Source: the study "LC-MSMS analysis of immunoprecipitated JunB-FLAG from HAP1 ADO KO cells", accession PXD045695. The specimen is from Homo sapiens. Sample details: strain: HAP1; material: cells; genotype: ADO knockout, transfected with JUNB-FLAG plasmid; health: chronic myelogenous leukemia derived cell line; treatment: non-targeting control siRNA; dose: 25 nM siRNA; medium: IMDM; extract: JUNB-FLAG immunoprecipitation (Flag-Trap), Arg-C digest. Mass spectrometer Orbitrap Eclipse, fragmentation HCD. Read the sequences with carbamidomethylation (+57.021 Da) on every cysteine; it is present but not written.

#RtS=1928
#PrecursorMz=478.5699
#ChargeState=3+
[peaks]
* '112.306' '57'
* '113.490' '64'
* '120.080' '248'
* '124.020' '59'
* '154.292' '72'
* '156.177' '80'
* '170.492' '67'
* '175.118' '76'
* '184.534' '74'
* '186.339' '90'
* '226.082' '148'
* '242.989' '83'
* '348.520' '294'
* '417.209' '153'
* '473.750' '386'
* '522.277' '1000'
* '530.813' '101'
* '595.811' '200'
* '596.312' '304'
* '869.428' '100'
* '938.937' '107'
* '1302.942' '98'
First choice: ENFPLCGRDVAR
P(correct): 90%
Runners-up: none in contention
Modified residues: only the fixed ones
Formula: C60H96N20O19S
Precursor mass error: -0.2 ppm
Backbone bonds with an ion: 5 of 11
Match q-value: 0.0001
Protein's organism: Homo sapiens
Precursor neutral mass: 1432.688 Da
Residues whose order the peaks leave open: E1-N2, C6-A11
Marked peaks: {"y9^2": 522.277, "y8^2": 473.750, "y9^3": 348.520, "Imm-F": 120.080, "y10^2": 595.811, "y7^2": 417.209, "b2-H2O": 226.082, "y1": 175.118}